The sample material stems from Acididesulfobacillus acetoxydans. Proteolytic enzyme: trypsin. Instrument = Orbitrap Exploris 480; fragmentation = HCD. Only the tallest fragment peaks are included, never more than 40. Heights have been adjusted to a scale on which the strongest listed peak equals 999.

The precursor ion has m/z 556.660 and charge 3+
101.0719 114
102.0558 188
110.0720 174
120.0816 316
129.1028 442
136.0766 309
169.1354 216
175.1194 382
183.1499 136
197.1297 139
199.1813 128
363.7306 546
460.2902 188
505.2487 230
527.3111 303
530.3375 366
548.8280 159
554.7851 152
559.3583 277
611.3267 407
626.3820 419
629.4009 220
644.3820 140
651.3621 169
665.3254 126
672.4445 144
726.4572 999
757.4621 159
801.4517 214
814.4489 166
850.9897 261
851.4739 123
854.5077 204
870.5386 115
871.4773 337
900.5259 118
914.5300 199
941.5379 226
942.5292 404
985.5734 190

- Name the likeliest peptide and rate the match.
  RLAWVTSGAPVELLR
How sure: 99%

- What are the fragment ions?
  imm(E) 102.0558, int(PV-CO) 169.1354, y1 175.1194, int(PV) 197.1297, y6++ 363.7306, b4 527.3111, y4 530.3375, b5 626.3820, y5 629.4009, y6 726.4572, b7 814.4489, y8 854.5077, b8 871.4773, a9 914.5300, y9 941.5379, b9 942.5292

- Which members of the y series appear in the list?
  y1, y4, y5, y6, y8 and y9.

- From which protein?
  Benzoyl-CoA reductase subunit B (DEACI_1856, A0A8S0VWT2), residues 40 to 54.